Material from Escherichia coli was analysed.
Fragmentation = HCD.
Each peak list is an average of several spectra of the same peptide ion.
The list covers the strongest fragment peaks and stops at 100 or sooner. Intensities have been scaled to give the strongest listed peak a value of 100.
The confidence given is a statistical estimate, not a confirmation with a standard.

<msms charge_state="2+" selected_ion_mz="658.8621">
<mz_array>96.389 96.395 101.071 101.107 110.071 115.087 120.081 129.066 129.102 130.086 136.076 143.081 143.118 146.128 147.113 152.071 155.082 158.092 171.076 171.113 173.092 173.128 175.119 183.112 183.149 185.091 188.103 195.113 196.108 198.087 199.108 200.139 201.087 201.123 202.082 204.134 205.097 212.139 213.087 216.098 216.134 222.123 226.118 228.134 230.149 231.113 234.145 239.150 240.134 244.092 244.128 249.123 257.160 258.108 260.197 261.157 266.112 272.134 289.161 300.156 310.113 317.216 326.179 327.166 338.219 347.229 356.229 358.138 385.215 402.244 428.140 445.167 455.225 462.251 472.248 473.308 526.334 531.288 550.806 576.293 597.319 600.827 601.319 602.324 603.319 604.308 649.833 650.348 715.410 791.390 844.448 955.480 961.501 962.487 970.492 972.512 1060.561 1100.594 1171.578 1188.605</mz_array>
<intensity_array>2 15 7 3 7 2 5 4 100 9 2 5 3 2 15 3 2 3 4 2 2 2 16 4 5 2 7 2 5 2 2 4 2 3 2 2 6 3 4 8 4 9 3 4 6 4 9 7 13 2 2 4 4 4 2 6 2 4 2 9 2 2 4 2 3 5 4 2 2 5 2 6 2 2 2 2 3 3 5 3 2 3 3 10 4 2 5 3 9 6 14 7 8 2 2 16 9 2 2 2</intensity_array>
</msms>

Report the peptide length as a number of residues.
12 residues long.

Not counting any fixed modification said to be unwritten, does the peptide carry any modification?
No, none to report.

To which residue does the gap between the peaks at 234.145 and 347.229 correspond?
The gap equals 113.084 and corresponds to leucine or isoleucine (L/I), which has a residue mass of 113.084.

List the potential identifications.
KQVGLSQNDLSK
P(correct): 0.99

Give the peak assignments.
129.102 y1-H2O, 147.113 y1, 240.134 b2-NH3, 234.145 y2, 130.086 y1-NH3, 1060.561 y10, 961.501 y9, 239.150 b2-H2O, 101.071 immonium Q, 791.390 y7, 445.167 SQND internal, 347.229 y3, 356.229 b3, 216.134 y2-H2O, 257.160 b2, 650.348 parent-NH3++, 576.293 y5, 101.107 a1, 526.334 b5, 338.219 b3-H2O, 462.251 y4, 970.492 b9, 358.138 QND internal, 472.248 y9-H2O++

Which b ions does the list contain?
b2, b3, b5 and b9.

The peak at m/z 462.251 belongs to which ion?
The ion y4 gives the peak at m/z 462.251; it corresponds to the last 4 residues (DLSK), charge 1+.